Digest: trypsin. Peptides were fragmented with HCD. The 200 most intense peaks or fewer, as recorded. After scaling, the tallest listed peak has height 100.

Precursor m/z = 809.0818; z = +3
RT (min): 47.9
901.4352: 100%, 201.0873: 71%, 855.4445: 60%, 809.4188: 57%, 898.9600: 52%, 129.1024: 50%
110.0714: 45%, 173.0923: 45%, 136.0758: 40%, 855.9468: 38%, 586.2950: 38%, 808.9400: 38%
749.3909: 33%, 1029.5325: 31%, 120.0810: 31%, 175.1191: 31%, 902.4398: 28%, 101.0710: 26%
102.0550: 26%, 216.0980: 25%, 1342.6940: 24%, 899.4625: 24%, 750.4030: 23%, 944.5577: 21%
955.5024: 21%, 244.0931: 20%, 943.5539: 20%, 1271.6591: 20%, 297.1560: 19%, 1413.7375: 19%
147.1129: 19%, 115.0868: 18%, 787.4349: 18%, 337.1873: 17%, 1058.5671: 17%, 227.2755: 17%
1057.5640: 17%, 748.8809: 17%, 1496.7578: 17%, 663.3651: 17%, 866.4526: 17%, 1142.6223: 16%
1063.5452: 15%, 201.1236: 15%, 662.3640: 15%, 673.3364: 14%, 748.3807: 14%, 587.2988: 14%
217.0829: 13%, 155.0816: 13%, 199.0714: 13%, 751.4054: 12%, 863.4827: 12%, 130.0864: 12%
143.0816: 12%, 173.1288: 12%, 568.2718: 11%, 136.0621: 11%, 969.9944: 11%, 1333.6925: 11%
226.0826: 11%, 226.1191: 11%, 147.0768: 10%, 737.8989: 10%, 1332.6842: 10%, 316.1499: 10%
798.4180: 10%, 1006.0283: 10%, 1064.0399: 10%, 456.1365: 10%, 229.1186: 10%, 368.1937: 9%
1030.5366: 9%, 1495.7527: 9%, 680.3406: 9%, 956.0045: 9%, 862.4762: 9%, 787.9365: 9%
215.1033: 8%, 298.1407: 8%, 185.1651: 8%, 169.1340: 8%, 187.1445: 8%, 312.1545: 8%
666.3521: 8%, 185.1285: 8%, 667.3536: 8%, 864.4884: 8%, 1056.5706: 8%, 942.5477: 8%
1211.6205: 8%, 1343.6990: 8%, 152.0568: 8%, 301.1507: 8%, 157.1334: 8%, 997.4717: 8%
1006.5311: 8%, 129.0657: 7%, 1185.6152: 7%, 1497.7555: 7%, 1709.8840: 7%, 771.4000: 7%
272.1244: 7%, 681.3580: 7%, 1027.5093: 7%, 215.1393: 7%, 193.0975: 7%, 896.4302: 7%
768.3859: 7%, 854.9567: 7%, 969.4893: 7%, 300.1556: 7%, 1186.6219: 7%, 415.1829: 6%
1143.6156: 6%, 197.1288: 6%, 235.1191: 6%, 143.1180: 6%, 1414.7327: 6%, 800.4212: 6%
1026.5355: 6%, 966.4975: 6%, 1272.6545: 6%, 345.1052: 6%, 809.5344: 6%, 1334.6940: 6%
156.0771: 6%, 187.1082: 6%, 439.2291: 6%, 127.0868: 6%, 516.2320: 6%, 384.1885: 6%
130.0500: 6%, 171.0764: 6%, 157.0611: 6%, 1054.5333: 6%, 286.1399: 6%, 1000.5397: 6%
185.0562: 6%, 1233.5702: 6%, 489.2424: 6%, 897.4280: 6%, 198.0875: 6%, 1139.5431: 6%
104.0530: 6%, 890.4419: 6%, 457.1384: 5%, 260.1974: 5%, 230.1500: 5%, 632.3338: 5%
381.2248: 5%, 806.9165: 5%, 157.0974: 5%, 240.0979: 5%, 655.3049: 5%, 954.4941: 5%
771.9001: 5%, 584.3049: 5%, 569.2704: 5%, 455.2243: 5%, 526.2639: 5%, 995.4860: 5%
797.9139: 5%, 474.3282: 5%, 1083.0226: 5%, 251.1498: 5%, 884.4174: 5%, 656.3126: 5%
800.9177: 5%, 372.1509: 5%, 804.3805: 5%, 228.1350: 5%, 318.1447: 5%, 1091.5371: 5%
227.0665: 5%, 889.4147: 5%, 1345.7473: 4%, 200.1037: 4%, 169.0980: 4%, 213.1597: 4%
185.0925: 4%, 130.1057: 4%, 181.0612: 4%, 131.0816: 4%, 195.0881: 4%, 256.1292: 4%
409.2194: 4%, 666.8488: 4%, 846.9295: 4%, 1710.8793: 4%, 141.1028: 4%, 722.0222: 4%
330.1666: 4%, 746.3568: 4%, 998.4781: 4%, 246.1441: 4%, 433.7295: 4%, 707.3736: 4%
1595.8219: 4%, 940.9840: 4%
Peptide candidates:
* AEVDTLSPAQAAELKPMPQSWR (prob. 0.99)
Backbone bonds with an ion: 17 of 21
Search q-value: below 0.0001
Peaks accounted for: 901.4352 = y7, 201.0873 = b2, 855.4445 = y15 2+, 898.9600 = y16 2+, 173.0923 = a2, 855.9468 = y15 2+ iso1, 1029.5325 = y8, 175.1191 = y1, 902.4398 = y7 iso1, 101.0710 = immonium Q, 102.0550 = immonium E, 1342.6940 = y11, 899.4625 = y16 2+ iso1, 955.5024 = y17 2+, 1271.6591 = y10, 297.1560 = int PAQ, 1413.7375 = y12, 1142.6223 = y9, 1063.5452 = y19 2+, 673.3364 = y5, 568.2718 = int PAQAAE, 316.1499 = int VDT, 1006.0283 = y18 2+, 1064.0399 = y19 2+ iso1, 368.1937 = int PAQA, 1030.5366 = y8 iso1, 956.0045 = y17 2+ iso1, 298.1407 = int VDT-H2O, 312.1545 = int DTL-H2O, 1343.6990 = y11 iso1, 1006.5311 = y18 2+ iso1, 1709.8840 = y15, 771.4000 = y13 2+, 272.1244 = int AAE, 300.1556 = b3, 415.1829 = b4, 1143.6156 = y9 iso1, 1414.7327 = y12 iso1, 1272.6545 = y10 iso1, 439.2291 = int PAQAA, 516.2320 = b5, 384.1885 = int SPAQ, 1054.5333 = y19-H2O 2+, 104.0530 = immonium M, 890.4419 = y16-NH3 2+, 806.9165 = y14 2+, 771.9001 = y13 2+ iso1, 569.2704 = int PAQAAE iso1, 797.9139 = y14-H2O 2+, 884.4174 = y7-NH3, 804.3805 = y6, 256.1292 = int SPA, 846.9295 = y15-NH3 2+, 1710.8793 = y15 iso1, 330.1666 = int DTL, 707.3736 = y12 2+